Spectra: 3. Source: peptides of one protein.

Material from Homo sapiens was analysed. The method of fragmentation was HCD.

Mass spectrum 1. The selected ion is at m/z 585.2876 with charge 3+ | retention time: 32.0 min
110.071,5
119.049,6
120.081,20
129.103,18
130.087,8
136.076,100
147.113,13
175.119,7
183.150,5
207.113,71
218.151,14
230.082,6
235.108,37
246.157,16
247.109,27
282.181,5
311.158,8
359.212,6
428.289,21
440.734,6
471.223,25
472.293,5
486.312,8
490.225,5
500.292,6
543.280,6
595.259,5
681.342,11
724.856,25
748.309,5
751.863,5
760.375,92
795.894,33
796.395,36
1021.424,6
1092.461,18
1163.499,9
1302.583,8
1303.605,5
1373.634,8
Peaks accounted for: {"147.113": "y1 +K", "218.151": "y2 +A", "428.289": "y4 +PL", "543.280": "y9++", "681.342": "y11++ +FE", "724.856": "y12++ +S", "760.375": "y13++ +A", "795.894": "y14++ +A", "235.108": "b2 +YA", "129.103": "y1-H2O", "130.087": "y1-NH3", "751.863": "y13-NH3++", "207.113": "a2", "282.181": "int. PLA", "120.081": "imm F", "136.076": "imm Y", "796.395": "y14++ iso1"}
Putative peptide: YAASFEERNEEPLAK
Reliability: 0.99

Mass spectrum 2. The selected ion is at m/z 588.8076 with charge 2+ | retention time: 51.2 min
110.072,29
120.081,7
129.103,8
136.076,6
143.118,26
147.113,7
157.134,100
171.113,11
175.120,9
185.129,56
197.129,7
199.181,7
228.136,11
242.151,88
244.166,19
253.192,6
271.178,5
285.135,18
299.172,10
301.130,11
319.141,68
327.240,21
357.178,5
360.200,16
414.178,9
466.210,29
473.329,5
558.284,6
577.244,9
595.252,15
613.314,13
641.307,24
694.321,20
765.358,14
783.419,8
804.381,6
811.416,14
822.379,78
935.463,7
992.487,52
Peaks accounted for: {"319.141": "y2 +HY", "466.210": "y3 +F", "595.252": "y4 +E", "694.321": "y5 +V", "765.358": "y6 +A", "822.379": "y7 +G", "935.463": "y8 +L", "992.487": "y9 +G", "185.129": "b2 +AL", "242.151": "b3 +G", "301.130": "y2-H2O", "577.244": "y4-H2O", "157.134": "a2", "143.118": "int. LG-CO", "171.113": "int. LG", "228.136": "int. GLG", "285.135": "int. FH", "299.172": "int. GLGA", "357.178": "int. GAVE", "414.178": "int. EFH", "110.072": "imm H", "120.081": "imm F", "136.076": "imm Y"}
Putative peptide: ALGLGAVEFHY
Reliability: 0.99

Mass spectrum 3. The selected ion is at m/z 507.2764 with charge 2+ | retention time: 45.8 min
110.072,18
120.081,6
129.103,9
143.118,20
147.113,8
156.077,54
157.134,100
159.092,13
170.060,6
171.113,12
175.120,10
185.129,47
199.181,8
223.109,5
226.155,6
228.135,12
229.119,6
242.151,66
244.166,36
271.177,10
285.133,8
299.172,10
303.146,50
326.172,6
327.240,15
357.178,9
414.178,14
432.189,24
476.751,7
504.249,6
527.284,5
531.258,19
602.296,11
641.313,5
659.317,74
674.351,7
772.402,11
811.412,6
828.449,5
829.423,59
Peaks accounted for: {"156.077": "y1 +H", "303.146": "y2 +F", "432.189": "y3 +E", "531.258": "y4 +V", "602.296": "y5 +A", "659.317": "y6 +G", "772.402": "y7 +L", "829.423": "y8 +G", "185.129": "b2 +AL", "242.151": "b3 +G", "285.133": "y2-H2O", "414.178": "y3-H2O", "641.313": "y6-H2O", "811.412": "y8-H2O", "157.134": "a2", "143.118": "int. LG-CO", "171.113": "int. LG", "228.135": "int. GLG", "229.119": "int. VE", "299.172": "int. GLGA", "357.178": "int. GAVE", "110.072": "imm H", "120.081": "imm F"}
Putative peptide: ALGLGAVEFH
Reliability: 0.99

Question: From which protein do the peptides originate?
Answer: tRNA:m(4)X modification enzyme TRM13 homolog (TRMT13, Q9NUP7).

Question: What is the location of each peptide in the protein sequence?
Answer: YAASFEERNEEPLAK (283-297), ALGLGAVEFH (353-362), ALGLGAVEFHY (353-363).

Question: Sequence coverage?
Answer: 26 of its 481 residues (5%).